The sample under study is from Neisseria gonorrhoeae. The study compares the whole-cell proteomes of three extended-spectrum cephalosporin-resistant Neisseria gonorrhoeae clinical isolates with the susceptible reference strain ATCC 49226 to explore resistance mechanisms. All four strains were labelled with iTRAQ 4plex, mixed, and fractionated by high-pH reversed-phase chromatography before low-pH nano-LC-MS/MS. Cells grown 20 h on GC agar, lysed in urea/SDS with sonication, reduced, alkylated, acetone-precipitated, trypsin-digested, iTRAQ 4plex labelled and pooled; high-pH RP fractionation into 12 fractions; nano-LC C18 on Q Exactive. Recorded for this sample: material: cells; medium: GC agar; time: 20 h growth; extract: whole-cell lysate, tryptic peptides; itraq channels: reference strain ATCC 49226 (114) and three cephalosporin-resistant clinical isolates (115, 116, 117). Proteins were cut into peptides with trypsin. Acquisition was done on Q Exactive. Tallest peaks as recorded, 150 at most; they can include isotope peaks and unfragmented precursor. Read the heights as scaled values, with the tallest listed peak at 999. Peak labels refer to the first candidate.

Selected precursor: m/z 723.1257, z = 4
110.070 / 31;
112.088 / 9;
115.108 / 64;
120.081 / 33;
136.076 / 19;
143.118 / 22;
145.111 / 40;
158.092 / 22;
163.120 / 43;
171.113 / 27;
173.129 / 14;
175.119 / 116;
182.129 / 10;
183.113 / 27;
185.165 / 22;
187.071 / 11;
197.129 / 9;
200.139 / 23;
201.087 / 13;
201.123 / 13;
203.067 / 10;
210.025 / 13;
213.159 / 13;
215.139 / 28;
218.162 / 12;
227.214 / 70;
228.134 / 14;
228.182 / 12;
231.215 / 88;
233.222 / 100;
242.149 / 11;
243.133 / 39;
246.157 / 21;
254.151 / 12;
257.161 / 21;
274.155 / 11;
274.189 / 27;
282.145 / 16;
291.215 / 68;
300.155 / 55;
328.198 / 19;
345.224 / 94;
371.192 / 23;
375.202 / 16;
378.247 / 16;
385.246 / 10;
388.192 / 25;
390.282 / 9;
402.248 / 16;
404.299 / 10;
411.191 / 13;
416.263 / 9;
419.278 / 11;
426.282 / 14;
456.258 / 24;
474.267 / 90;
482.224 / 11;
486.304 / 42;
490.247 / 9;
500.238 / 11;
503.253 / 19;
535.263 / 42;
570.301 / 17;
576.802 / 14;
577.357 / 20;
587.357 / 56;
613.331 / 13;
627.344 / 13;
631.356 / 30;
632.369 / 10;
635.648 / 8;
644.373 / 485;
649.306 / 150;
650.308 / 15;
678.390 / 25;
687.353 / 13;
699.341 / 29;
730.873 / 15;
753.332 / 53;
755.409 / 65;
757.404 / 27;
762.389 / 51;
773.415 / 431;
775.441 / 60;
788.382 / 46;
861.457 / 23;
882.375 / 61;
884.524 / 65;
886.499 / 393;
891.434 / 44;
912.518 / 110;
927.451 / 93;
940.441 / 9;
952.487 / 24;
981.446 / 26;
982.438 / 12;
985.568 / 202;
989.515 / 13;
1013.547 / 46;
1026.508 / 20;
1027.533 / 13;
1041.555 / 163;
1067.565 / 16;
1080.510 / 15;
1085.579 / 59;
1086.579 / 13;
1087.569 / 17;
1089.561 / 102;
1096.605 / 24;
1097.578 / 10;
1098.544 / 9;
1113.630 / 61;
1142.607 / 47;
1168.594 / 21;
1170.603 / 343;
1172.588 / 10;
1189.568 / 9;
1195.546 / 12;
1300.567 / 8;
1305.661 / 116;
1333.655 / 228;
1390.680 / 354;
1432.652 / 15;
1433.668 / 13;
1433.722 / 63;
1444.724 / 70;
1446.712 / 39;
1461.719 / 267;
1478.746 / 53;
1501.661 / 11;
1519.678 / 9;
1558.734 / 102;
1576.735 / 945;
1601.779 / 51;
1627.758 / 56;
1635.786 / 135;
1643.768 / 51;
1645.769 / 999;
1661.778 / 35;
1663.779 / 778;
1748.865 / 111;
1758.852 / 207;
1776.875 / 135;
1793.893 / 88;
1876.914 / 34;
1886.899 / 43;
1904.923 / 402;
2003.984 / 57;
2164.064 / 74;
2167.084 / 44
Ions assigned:
  175.119 y1+
  274.189 y2+
  345.224 y3+
  474.267 y4+
  587.357 y5+
  644.373 y6+
  773.415 y7+
  886.499 y8+
  985.568 y9+
  1113.630 y10+
  246.157 b1+
  375.202 b2+
  503.253 b3+
  775.441 b4+
  912.518 b5+
  1041.555 b6+
  1170.603 b7+
  1333.655 b8+
  1390.680 b9+
  1461.719 b10+
  1576.735 b11+
  1663.779 b12+
  1776.875 b13+
  1904.923 b14+
  635.648 b14+++
  2003.984 b15+
  158.092 y1-NH3+
  257.161 y2-NH3+
  328.198 y3-NH3+
  456.258 y4-H2O+
  627.344 y6-NH3+
  755.409 y7-H2O+
  1096.605 y10-NH3+
  576.802 b7-H2O++
  1558.734 b11-H2O+
  1645.769 b12-H2O+
  1758.852 b13-H2O+
  1886.899 b14-H2O+
  218.162 a1+
  884.524 a5+
  1142.607 a7+
  1305.661 a8+
  1433.722 a10+
  1635.786 a12+
  1748.865 a13+
  143.118 internal GL-CO
  171.113 internal GL
  173.129 internal SI-CO
  183.113 internal SI-H2O
  185.165 internal VL-CO
  187.071 internal AD
  200.139 internal QV-CO
  201.087 internal EA
  201.123 internal SI
  203.067 internal DS
  213.159 internal VL
  215.139 internal LE-CO
  228.134 internal QV
  242.149 internal IQ
  243.133 internal LE
  282.145 internal LEG-H2O
  300.155 internal LEG
  371.192 internal GLEA
  110.070 immonium H
  112.088 immonium R-NH3
  136.076 immonium Y
  145.111 tag ion
  115.108 reporter ion
Rank 1: (itraq4)-TEQK(itraq4)HEEYGADSIQVLEGLEAVR
Conf.: 99%
Calculated mass: 2888.4760 Da
Precursor error: -0.8 ppm
Intensity explained: 77%
From protein: DNA gyrase subunit B (gyrB, Q5F5Z6)
Residues: 2-24